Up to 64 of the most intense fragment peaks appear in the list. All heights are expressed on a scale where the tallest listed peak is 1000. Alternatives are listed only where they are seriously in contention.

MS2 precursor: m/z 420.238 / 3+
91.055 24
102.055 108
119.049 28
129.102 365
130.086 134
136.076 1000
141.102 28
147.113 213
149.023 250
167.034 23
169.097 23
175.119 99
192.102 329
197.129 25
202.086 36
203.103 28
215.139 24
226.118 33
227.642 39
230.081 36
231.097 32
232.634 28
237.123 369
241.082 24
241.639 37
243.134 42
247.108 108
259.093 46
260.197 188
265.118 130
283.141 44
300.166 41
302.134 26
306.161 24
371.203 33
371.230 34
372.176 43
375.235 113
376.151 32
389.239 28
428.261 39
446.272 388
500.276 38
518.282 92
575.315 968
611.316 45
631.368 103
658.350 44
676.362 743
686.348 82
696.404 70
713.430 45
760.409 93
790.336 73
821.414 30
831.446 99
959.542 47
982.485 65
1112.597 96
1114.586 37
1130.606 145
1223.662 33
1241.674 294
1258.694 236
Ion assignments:
147.11 y1
260.20 y2
389.24 y3
518.28 y4
631.37 y5
760.41 y6
831.45 y7
959.54 y8
1130.61 y10
300.17 b3
428.26 b4
1112.60 b10
129.10 y1-H2O
130.09 y1-NH3
371.23 y3-H2O
500.28 y4-H2O
169.10 b2-NH3
283.14 b3-NH3
241.64 b5-NH3(2+)
611.32 b6-NH3
306.16 b6-NH3(2+)
982.49 b9-NH3
1258.69 precursor
102.06 E immonium
Top candidate: KGNKAEIEELK
Reliability: 0.99
PTMs: none | Molecular formula: C54H95N15O19 | Share of listed intensity explained: 29% | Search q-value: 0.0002 | Protein: Putative membrane protein (NVIE_013870, A0A060HPZ7) | Taxon: Nitrososphaera viennensis | Measured neutral mass: 1257.692 Da

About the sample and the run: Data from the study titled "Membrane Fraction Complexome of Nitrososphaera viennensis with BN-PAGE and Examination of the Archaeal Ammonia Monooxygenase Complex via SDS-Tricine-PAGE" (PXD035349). The sample under study is from Nitrososphaera viennensis EN76. The sample: strain: EN76; material: membrane fraction; medium: freshwater medium with ammonium chloride and pyruvate; setting: continuous bioreactor culture; extract: n-dodecyl-beta-D-maltoside solubilised membrane proteins, gel bands. The proteins were cleaved with trypsin. The instrument used was Q Exactive HF. The software merged each recognised isotope cluster into one peak at charge 1.